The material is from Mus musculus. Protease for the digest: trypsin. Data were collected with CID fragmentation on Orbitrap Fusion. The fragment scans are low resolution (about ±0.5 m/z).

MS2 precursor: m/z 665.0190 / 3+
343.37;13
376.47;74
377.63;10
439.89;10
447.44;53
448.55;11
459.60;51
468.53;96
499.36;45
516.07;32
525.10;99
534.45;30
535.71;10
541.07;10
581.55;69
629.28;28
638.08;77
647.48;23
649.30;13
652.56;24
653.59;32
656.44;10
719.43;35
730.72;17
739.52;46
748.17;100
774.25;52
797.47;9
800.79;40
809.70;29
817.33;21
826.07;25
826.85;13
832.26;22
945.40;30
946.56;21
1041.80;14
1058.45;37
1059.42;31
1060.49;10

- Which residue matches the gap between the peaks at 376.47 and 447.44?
  Gap: 70.97 | Match: alanine (A) | Residue mass: 71.04

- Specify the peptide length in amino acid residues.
  17 residues in total.

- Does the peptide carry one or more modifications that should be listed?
  Yes, record a TMT 6/10/11-plex tag on K17.

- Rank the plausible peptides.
  #1 NDLGVGYLLLGDNDSAK[TMT6plex]: 0.99

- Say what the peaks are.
  748.17	y12^2
525.10	y8^2
468.53	y7^2
638.08	y10^2
376.47	y1
581.55	y9^2
447.44	y2
774.25	b15^2
499.36	b5
719.43	b7 or y11^2
534.45	y3
945.40	b9
809.70	b16^2
826.07	y14^2
946.56	b9 13C
730.72	b14^2
649.30	y4
343.37	b3
448.55	y2 13C
377.63	y1 13C
439.89	y6^2
797.47	y13^2

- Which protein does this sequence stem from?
  Aspartyl/asparaginyl beta-hydroxylase (Asph, Q8BSY0), residues 441 to 457.